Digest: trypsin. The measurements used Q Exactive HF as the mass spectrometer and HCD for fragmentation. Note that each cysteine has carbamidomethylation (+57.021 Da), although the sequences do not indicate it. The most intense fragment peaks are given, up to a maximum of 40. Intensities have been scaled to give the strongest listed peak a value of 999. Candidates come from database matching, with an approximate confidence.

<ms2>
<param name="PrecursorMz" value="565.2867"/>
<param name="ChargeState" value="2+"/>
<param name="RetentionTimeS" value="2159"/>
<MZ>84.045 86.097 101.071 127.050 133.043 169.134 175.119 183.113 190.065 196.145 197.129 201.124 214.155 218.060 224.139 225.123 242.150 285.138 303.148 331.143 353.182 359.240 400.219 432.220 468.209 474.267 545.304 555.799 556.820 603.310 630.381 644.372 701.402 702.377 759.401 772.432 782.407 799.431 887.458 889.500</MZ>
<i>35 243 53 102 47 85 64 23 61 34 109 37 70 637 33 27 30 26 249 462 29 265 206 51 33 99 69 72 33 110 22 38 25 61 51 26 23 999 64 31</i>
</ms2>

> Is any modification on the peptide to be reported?
Yes, this peptide has deamidation on N7.

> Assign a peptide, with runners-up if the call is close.
CGIPVEN(deam)AIR (confidence 99%)

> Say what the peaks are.
84.045 imm(E-H2O)
86.097 imm(L/I)
133.043 a1
169.134 internal-PV-CO
175.119 y1
190.065 a2
197.129 internal-PV
218.060 b2
303.148 a3
331.143 b3
359.240 y3
400.219 y7^2
474.267 y4
603.310 y5
702.377 y6
782.407 y7-NH3
799.431 y7